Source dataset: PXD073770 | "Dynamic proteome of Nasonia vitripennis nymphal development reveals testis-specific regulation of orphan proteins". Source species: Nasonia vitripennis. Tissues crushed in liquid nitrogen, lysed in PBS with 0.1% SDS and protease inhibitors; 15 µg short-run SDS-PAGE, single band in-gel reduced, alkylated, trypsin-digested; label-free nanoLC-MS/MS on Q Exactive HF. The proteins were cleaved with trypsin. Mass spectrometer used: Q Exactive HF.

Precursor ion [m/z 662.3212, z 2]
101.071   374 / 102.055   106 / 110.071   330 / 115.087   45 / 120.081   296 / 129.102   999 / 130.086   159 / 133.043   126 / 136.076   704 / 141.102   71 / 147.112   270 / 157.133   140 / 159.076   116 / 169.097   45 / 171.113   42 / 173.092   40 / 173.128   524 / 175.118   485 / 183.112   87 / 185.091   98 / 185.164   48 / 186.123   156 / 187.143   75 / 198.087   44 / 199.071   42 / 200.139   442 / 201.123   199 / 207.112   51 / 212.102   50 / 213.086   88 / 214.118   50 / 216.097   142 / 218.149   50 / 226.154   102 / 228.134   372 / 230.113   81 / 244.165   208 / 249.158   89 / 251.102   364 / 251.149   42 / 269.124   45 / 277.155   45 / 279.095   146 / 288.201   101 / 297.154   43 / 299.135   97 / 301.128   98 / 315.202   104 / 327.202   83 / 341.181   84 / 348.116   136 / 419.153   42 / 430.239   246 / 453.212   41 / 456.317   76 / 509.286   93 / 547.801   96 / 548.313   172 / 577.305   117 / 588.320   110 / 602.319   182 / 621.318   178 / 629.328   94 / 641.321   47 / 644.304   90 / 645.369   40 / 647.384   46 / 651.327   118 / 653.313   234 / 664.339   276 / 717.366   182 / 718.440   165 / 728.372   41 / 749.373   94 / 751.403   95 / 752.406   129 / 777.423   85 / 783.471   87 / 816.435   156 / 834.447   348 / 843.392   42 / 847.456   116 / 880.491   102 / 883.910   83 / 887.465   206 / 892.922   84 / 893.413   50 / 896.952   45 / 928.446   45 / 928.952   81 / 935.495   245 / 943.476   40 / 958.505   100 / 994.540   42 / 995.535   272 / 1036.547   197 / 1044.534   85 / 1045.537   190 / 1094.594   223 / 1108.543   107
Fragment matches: y1 +R at 175.118, y2 +L at 288.201, y4 +YH at 588.320, y5 +E at 717.366, y6 +V at 816.435, y7 +A at 887.465, y8 +A at 958.505, y9 +S at 1045.537, b2 +DY at 279.095, b3-H2O at 348.116, b4-H2O at 419.153, a2 at 251.102, precursor-H2O(2+) at 653.313, int SAA-H2O at 212.102, int SAA at 230.113, Imm-E at 102.055, Imm-H at 110.071, Imm-Y at 136.076
Suggested sequence: DYSAAVEYHLR (secure)
Calculated mass: 1322.6255 Da
Error: +1.8 ppm
Neutral mass: 1322.628 Da
Order not fixed by the main ion series: D1-Y2, Y8-H9